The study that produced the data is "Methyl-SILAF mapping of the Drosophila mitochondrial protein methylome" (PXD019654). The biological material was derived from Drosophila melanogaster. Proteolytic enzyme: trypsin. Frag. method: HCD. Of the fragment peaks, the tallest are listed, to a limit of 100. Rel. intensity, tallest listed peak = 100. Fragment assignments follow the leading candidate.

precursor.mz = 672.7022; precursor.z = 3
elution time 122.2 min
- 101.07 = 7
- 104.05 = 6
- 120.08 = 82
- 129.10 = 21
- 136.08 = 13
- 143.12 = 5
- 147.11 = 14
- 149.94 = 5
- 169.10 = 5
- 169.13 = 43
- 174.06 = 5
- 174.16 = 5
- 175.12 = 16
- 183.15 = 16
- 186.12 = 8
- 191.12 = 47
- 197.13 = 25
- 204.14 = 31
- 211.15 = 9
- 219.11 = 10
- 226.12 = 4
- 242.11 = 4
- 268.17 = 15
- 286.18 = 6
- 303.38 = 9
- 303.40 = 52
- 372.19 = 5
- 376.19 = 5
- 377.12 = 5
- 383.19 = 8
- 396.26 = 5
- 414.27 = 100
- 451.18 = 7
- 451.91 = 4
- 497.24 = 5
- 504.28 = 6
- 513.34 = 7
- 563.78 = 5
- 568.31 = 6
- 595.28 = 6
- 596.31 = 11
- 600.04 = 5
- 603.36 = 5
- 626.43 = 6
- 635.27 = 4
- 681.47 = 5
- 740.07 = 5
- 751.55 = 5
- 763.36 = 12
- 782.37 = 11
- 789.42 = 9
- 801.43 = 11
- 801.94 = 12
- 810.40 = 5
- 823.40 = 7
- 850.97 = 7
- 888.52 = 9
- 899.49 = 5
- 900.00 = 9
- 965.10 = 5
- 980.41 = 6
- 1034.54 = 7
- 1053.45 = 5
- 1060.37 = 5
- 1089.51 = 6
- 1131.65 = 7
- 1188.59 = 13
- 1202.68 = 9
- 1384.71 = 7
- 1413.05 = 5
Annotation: {"y1 +K": 147.11, "y2 +G": 204.14, "y4 +PI": 414.27, "y5 +V": 513.34, "y6 +L": 626.43, "y8 +DF": 888.52, "y10 +DK": 1131.65, "y11 +A": 1202.68, "y15^2": 801.43, "y16^2 +V": 850.97, "y17^2 +P": 899.49, "b2 +AF": 219.11, "y1-18": 129.10, "y2-18": 186.12, "y4-18": 396.26, "a2": 191.12, "internal PV-28": 169.13, "internal PI-28": 183.15, "internal PV": 197.13, "internal PI": 211.15, "internal PVA": 268.17, "internal DFL": 376.19, "internal PVAD": 383.19, "internal PVADN": 497.24, "internal KDFL": 504.28, "internal PVADNV": 596.31, "imm. F": 120.08, "y15^2 13C": 801.94, "y17^2 13C": 900.00}
Peptide: AFPVADNVADKDFLVPIGK (high)
Mods: none | Molecular formula: C94H146N22O27 | Precursor error: +5.9 ppm | Matched intensity: 63% | Bond coverage: 11 of 18 | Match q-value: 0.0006 | Taxon: Drosophila melanogaster | Residues whose order the peaks leave open: A1-F2, A5-V8, D10-K11, D12-F13, P16-I17